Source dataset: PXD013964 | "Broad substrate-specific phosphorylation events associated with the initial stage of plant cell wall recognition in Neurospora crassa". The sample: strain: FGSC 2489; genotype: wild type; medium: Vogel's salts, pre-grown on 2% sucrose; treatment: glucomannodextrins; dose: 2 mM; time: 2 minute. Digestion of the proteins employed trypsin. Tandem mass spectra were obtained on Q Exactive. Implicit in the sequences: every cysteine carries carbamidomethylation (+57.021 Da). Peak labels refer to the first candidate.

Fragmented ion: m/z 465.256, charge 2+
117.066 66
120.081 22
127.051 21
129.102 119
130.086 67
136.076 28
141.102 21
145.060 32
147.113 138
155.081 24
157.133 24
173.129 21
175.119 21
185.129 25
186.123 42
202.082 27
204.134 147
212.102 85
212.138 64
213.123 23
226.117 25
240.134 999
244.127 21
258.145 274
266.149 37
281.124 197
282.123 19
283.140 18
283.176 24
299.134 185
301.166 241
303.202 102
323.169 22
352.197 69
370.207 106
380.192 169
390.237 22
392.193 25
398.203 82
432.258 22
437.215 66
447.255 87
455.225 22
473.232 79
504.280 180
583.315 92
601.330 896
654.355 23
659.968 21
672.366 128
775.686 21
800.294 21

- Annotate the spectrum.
  117.066 a2+ | 127.051 b2-H2O+ | 129.102 y1-H2O+ | 130.086 y1-NH3+ | 145.060 b2+ | 147.113 y1+ | 155.081 internal PG | 157.133 internal LA-CO | 185.129 internal LA | 186.123 y2-H2O+ | 202.082 internal GGS | 204.134 y2+ | 212.102 internal PGG | 226.117 internal APG | 240.134 b3-H2O+ | 244.127 y6-NH3++ | 258.145 b3+ | 283.140 internal APGG | 299.134 internal PGGS | 301.166 y7++ | 303.202 y3+ | 390.237 y4+ | 398.203 internal PGGSV | 447.255 y5+ | 455.225 internal PGGSVG | 504.280 y6+ | 583.315 y7-H2O+ | 601.330 y7+ | 654.355 y8-H2O+ | 672.366 y8+

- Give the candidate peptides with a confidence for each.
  {"GSLAPGGSVGK": "99%"}

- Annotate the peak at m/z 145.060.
  The ion at m/z 145.060 is b2+, corresponding to the first 2 residues (GS), charge 1+.

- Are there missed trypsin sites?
  No.

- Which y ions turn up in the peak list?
  y1, y2, y3, y4, y5, y6, y7 and y8.

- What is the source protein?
  dihydroxy-acid dehydratase (NCU04579, Q1K658), residues 421 to 431.